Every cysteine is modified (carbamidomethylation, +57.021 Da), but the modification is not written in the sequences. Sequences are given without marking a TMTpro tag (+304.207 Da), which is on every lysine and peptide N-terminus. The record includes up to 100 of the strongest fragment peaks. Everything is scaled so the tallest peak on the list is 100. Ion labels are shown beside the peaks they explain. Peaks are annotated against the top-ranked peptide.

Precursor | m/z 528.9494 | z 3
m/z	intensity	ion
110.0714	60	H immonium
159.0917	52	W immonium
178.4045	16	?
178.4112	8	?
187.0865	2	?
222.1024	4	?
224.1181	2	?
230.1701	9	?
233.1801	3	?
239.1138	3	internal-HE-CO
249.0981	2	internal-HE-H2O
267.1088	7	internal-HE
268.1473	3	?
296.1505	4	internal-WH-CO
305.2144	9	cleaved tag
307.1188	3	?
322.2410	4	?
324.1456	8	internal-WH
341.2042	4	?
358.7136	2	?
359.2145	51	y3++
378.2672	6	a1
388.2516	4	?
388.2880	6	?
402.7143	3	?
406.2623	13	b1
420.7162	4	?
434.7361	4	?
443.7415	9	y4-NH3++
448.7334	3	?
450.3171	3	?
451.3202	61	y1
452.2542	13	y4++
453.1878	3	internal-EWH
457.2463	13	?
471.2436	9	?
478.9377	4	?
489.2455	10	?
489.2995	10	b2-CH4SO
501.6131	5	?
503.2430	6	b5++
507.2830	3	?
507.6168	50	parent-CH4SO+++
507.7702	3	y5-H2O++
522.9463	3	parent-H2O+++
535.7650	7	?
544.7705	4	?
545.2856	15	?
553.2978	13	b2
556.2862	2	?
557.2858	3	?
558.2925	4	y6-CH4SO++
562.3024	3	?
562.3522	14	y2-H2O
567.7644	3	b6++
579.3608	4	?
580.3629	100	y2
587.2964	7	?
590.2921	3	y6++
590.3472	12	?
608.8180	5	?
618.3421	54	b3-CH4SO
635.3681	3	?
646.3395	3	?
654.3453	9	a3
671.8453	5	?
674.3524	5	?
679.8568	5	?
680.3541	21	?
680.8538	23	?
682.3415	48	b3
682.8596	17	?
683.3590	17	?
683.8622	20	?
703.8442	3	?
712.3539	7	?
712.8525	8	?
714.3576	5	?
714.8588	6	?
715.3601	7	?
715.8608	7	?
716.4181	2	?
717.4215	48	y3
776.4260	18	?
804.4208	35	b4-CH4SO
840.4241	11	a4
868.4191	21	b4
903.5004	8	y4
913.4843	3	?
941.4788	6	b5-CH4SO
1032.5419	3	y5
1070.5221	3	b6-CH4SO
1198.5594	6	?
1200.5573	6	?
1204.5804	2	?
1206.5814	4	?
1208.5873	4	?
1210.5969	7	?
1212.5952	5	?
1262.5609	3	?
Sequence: TM[Oxidation]EWHEK
Conf.: very strong
Close rivals: none
Mods: oxidation on M2
Molecular formula: C58[13C]14H111N13[15N]4O20S
Theoretical neutral mass: 1583.8263 Da
Precursor mass error: +0.0 ppm
Explained intensity: 65%
Protein: Syndetin (VPS50, Q96JG6)
Stretches of unproven order: none

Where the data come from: Source organism: Homo sapiens. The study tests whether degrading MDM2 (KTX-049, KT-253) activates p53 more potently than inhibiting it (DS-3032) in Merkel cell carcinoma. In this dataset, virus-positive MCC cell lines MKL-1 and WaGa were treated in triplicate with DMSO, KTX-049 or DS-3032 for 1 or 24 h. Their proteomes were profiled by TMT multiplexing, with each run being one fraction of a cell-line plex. Protease for the digest: trypsin. The mass spectrometer used was Orbitrap Fusion Lumos, with HCD as the fragmentation method.